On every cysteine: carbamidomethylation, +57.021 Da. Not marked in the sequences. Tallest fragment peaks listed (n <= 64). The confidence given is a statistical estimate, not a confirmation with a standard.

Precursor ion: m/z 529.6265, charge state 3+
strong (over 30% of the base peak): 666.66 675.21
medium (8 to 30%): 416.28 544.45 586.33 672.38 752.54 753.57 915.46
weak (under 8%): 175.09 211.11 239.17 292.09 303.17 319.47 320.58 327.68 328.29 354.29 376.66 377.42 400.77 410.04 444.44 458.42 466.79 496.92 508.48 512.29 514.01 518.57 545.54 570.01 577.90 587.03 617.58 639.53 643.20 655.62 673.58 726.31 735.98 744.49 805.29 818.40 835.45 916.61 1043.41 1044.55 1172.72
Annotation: y1+ (175.09); y2+ (303.17); y3+ (416.28); y4+ (544.45); y5+ (672.38); y6+ (835.45); y9++ (617.58); y10++ (675.21); b2+ (239.17); b6+ (752.54); b6++ (376.66); b7+ (915.46); b7++ (458.42); b9++ (586.33); a2+ (211.11); y4+ M+1 (545.54); b6+ M+1 (753.57); b7+ M+1 (916.61)
Hits:
#1 [Delta:H(2)C(2)]-VIDRELYQQLQR: 65%
#2 something unlisted: 35%

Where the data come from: The sample is from Homo sapiens. The sample: strain: MCF-7; material: cells; extract: immunoprecipitate, in-gel trypsin digest. The digesting enzyme was trypsin. Fragments were measured at unit resolution, so match them within 0.5 m/z.